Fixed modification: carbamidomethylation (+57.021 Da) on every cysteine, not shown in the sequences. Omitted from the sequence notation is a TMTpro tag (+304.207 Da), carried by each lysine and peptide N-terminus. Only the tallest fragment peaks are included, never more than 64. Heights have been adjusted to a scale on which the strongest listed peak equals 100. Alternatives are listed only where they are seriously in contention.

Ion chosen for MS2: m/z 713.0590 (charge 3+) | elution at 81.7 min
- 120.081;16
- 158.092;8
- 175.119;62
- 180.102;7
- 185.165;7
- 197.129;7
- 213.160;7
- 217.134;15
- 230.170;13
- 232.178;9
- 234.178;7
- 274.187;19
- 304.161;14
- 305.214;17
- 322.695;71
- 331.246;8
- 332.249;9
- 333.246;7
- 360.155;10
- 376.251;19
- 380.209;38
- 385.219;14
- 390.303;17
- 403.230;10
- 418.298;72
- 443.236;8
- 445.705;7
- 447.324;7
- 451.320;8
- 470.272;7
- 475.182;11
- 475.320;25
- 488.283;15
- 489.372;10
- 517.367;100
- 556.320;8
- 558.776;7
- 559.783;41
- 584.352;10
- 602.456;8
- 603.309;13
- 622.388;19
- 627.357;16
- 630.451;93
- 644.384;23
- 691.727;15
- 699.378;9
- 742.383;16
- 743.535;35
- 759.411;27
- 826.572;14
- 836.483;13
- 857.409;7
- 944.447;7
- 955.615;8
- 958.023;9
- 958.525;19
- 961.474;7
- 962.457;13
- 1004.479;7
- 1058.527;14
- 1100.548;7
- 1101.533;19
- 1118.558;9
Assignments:
| m/z | ion |
|---|---|
| 120.081 | imm F |
| 158.092 | y1-17 |
| 175.119 | y1 |
| 185.165 | internal-VI-28 |
| 213.160 | internal-VI |
| 304.161 | y2 |
| 305.214 | tag ion |
| 322.695 | y5^2+ |
| 360.155 | internal-PFD |
| 380.209 | y6^2+ |
| 390.303 | a1 |
| 418.298 | b1 |
| 443.236 | y3-17 |
| 470.272 | internal-ALRE |
| 475.182 | internal-PFDD |
| 489.372 | a2 |
| 517.367 | b2 |
| 556.320 | y4-17 |
| 559.783 | y9^2+ |
| 602.456 | a3 |
| 627.357 | y5-17 |
| 630.451 | b3 |
| 644.384 | y5 |
| 691.727 | parent-64^3+ |
| 742.383 | y6-17 |
| 743.535 | b4 |
| 759.411 | y6 |
| 826.572 | b5-64 |
| 857.409 | y7-17 |
| 955.615 | b6-64 |
| 1004.479 | y8-17 |
| 1100.548 | y9-18 |
| 1101.533 | y9-17 |
| 1118.558 | y9 |
Likeliest peptide: LVILM(+15.99)EPFDDALRER (confident)
PTMs: oxidation on M5; Elemental formula: C89[13C]7H158N22[15N]2O28S; Bond coverage: 9 of 14; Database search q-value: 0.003; Taxon: Rattus norvegicus; Observed mass: 2136.155 Da; Stretches of unproven order: M5-E6, P7-D9, A11-R13

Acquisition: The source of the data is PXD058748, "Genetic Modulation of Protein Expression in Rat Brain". Material from Rattus norvegicus was analysed. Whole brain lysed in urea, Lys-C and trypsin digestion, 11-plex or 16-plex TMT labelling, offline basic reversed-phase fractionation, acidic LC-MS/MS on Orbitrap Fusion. Recorded for this sample: material: whole brain. The sample was digested using trypsin. These are HCD spectra acquired on Orbitrap Fusion.